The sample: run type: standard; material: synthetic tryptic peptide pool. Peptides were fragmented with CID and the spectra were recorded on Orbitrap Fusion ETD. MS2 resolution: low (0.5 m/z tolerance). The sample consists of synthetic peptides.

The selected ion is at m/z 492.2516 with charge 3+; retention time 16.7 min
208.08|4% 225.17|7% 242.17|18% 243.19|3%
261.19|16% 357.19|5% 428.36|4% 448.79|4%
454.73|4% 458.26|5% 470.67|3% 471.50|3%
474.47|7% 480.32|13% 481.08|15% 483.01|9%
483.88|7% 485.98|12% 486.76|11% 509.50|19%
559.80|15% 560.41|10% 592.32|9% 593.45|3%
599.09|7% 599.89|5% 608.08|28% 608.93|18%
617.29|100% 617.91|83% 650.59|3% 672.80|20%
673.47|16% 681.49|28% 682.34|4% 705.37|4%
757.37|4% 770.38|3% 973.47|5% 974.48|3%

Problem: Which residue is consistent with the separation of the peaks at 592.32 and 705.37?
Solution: The residue mass of leucine or isoleucine (L/I) is 113.08, which matches the gap of 113.05.

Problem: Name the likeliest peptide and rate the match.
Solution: LQDTPSKISEDNK - very high

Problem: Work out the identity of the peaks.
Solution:
b2-NH3	225.17
b2	242.17
y2	261.19
b3	357.19
y12+++	454.73
b4	458.26
b9++	485.98
y9++	509.50
y10++	559.80
y5	592.32
y5 M+1	593.45
b11++	608.08
y11++	617.29
y12-NH3++ or y12-H2O++	672.80
y12++	681.49
y6	705.37
b7	770.38